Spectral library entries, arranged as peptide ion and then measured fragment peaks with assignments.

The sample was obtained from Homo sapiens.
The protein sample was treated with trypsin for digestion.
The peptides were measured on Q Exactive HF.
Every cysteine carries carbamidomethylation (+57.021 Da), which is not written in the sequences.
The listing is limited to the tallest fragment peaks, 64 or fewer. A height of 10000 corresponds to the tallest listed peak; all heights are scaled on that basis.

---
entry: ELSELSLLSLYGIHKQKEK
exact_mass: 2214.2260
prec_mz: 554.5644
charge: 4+
mz: [147.112, 159.092, 173.127, 175.087, 175.120, 183.112, 185.167, 189.087, 197.129, 199.072, 199.180, 201.122, 207.113, 209.514, 215.138, 217.082, 225.123, 227.174, 240.133, 243.136, 244.165, 245.184, 247.107, 249.158, 251.150, 262.085, 266.158, 270.159, 276.158, 294.148, 296.195, 298.152, 312.154, 330.165, 331.107, 340.647, 399.187, 423.185, 425.239, 429.248, 430.176, 432.242, 441.195, 478.228, 484.290, 526.306, 532.305, 556.807, 565.814, 591.319, 595.305, 622.370, 623.304, 656.872, 660.409, 662.363, 665.871, 666.887, 704.388, 722.425, 797.458, 822.468, 967.549, 1130.613]
rel_int: [3767, 1543, 8218, 3971, 2563, 1947, 1959, 2706, 6165, 3001, 2947, 5162, 1647, 2314, 5442, 6372, 1729, 2142, 1712, 2229, 2646, 1429, 1364, 2541, 1876, 1489, 1414, 1351, 1761, 1368, 1434, 1292, 3460, 2245, 1271, 1322, 1649, 2022, 1442, 2984, 1829, 1491, 1404, 1829, 2053, 1892, 1431, 1250, 6608, 2292, 1296, 2603, 1866, 1492, 1920, 2743, 10000, 3224, 1364, 3419, 2746, 2235, 2543, 2301]
ion: ["y1", null, null, null, null, null, null, null, null, null, null, null, null, null, "a2", null, "b2-H2O", null, null, "b2", null, null, null, null, null, null, null, null, "y2", null, null, null, "b3-H2O", "b3", null, null, null, null, null, null, null, null, "b4-H2O", null, "y8++", null, "y4", "y9-H2O++", "y9++", null, null, "y10++", null, "y11-H2O++", "y5", null, "y11++", null, null, "y12++", "y6", "y14++", "y8", "y9"]
Assignment confidence: 0.99

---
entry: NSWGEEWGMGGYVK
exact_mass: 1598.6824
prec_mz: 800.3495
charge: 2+
mz: [147.113, 157.061, 159.092, 166.061, 173.128, 174.088, 175.118, 185.091, 185.164, 194.094, 195.075, 198.087, 201.123, 202.082, 203.103, 212.103, 213.087, 213.161, 216.097, 228.133, 230.113, 231.098, 234.126, 241.082, 242.151, 246.122, 246.180, 251.151, 259.092, 261.159, 274.121, 324.120, 325.187, 341.147, 342.130, 343.138, 360.137, 361.146, 364.237, 370.151, 372.177, 388.164, 453.161, 466.268, 470.182, 471.177, 473.229, 488.193, 523.290, 573.300, 583.270, 601.276, 654.340, 682.328, 692.327, 711.343, 879.365, 897.414, 1026.482, 1027.472, 1103.529, 1104.553, 1155.503, 1212.546]
rel_int: [2145, 795, 10000, 1144, 1479, 1722, 1008, 748, 667, 709, 1521, 781, 1162, 2155, 1566, 2421, 1378, 1238, 750, 861, 3149, 2991, 709, 2324, 1503, 707, 1069, 3293, 2695, 706, 645, 876, 1108, 797, 1124, 886, 2830, 1281, 2245, 1127, 863, 1227, 897, 709, 1578, 1388, 1152, 1163, 2566, 724, 1077, 704, 1350, 885, 1074, 4131, 917, 2754, 1953, 716, 1177, 698, 709, 2690]
ion: ["y1", null, "W immonium", null, null, "a2", null, null, null, null, null, null, null, "b2", null, null, null, null, null, null, null, null, null, null, null, null, "y2", null, null, null, null, null, null, null, null, null, null, null, null, "b3-H2O", null, "b3", null, "y4", null, null, null, null, "y5", null, null, null, "y6", null, null, "y7", null, "y8", "y9", null, null, null, "y10", "y11"]
Assignment confidence: 0.99

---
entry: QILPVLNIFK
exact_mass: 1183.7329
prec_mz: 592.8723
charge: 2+
mz: [143.118, 147.047, 147.112, 169.132, 173.130, 175.119, 177.102, 194.201, 196.145, 197.130, 197.144, 199.177, 200.140, 201.122, 205.099, 205.642, 210.150, 211.144, 214.157, 218.147, 221.081, 224.140, 228.136, 228.158, 235.120, 239.094, 242.152, 261.163, 285.010, 294.180, 299.060, 304.216, 310.209, 337.217, 341.221, 355.072, 415.762, 424.254, 521.313, 533.335, 537.336, 564.314, 634.388, 733.450, 760.461, 780.382, 830.509, 879.446, 943.582]
rel_int: [1204, 801, 3579, 4426, 984, 3958, 1104, 773, 6665, 6064, 1149, 790, 1404, 2031, 1146, 724, 2443, 836, 10000, 1028, 841, 4563, 2646, 903, 1273, 952, 4189, 1238, 2153, 2430, 848, 1663, 1989, 2487, 1705, 5044, 2930, 5059, 1722, 964, 3462, 1348, 3850, 1498, 1724, 2048, 6660, 1805, 2217]
ion: [null, null, "y1", "internal-PV-CO", null, null, null, null, null, "internal-PV", null, null, null, null, null, null, null, "internal-LP", "a2", null, null, "b2-H2O", null, null, null, null, "b2", null, null, "y2", null, null, "internal-LPV", "b3-H2O", null, null, "y7++", "internal-PVLN", "y4", "b5-H2O", "internal-PVLNI", null, "y5", "y6", "b7-H2O", null, "y7", null, "y8"]
Assignment confidence: 0.99

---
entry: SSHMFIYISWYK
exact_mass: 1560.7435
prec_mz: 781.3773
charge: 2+
mz: [143.118, 147.112, 159.091, 171.113, 175.088, 175.120, 186.124, 187.145, 193.110, 204.134, 215.137, 216.100, 233.166, 234.144, 251.148, 261.158, 264.109, 269.109, 273.158, 274.117, 275.082, 276.108, 294.120, 310.174, 312.129, 318.182, 351.203, 367.209, 375.207, 386.248, 395.198, 398.218, 403.274, 420.226, 424.224, 431.268, 436.225, 437.253, 443.169, 464.283, 465.249, 494.278, 496.255, 521.311, 533.309, 550.336, 578.339, 583.283, 590.239, 607.365, 668.383, 695.313, 703.310, 763.447, 859.442, 866.362, 947.484, 972.509, 1012.505, 1083.537, 1084.531, 1119.584, 1451.751, 1452.766]
rel_int: [1303, 2201, 1659, 531, 923, 733, 717, 482, 422, 2965, 499, 412, 1755, 618, 921, 2389, 462, 527, 419, 470, 598, 797, 1024, 1146, 2365, 10000, 9569, 459, 495, 459, 545, 1087, 3560, 592, 417, 2535, 551, 949, 929, 1383, 1742, 583, 430, 4106, 669, 1216, 544, 951, 748, 438, 2356, 668, 583, 577, 447, 556, 612, 504, 436, 447, 549, 652, 488, 829]
ion: [null, "y1", "W immonium", null, null, null, null, null, null, null, null, null, null, null, null, null, null, null, null, null, null, null, "b3-H2O", "y2", "b3", null, null, null, null, null, null, null, null, null, null, null, null, null, "b4", null, null, null, "y3", null, null, null, null, "y4", "b5", null, null, null, "b6", null, "y6", null, null, "y7", null, null, null, "y8", null, null]
Assignment confidence: 0.99